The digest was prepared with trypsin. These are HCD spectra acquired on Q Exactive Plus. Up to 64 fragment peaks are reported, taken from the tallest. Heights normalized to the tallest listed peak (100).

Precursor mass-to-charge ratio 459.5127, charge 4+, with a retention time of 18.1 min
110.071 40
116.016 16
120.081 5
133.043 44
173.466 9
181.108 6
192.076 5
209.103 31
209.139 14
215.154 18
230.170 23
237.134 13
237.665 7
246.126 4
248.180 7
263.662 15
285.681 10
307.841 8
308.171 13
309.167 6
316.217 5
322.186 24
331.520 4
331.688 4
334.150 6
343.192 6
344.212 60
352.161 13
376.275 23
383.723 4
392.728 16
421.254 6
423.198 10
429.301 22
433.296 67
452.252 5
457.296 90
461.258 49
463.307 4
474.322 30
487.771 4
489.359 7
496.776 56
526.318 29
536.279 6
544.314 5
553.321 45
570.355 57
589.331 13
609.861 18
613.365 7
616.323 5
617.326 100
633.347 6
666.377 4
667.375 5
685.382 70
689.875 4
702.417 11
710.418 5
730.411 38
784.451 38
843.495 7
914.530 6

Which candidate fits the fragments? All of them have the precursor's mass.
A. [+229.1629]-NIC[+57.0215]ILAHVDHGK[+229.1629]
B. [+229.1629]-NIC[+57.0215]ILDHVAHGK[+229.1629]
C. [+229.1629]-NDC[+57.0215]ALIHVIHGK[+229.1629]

Option A: [+229.1629]-NIC[+57.0215]ILAHVDHGK[+229.1629].

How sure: 99%
Explained peaks: {"110.071": "Imm-H", "133.043": "Imm-C(cam)", "181.108": "int(AH-CO)", "209.103": "int(AH)", "209.139": "int(HV-CO)", "230.170": "whole tag", "237.134": "int(HV)", "285.681": "y3++", "307.841": "y6+++", "308.171": "int(AHV)", "316.217": "a1", "322.186": "int(LAH)", "331.520": "y7+++", "343.192": "y4++", "344.212": "b1", "352.161": "int(HVD)", "376.275": "y1", "383.723": "y5-H2O++", "392.728": "y5++", "421.254": "int(LAHV)", "423.198": "int(AHVD)", "429.301": "a2", "433.296": "y2", "452.252": "y6-H2O++", "457.296": "b2", "461.258": "y6++", "487.771": "y7-H2O++", "496.776": "y7++", "544.314": "y8-H2O++", "553.321": "y8++", "570.355": "y3", "589.331": "a3", "609.861": "y9++", "617.326": "b3", "633.347": "b9++", "667.375": "y4-H2O", "685.382": "y4", "689.875": "y10++", "702.417": "a4", "730.411": "b4", "784.451": "y5", "843.495": "b5", "914.530": "b6"}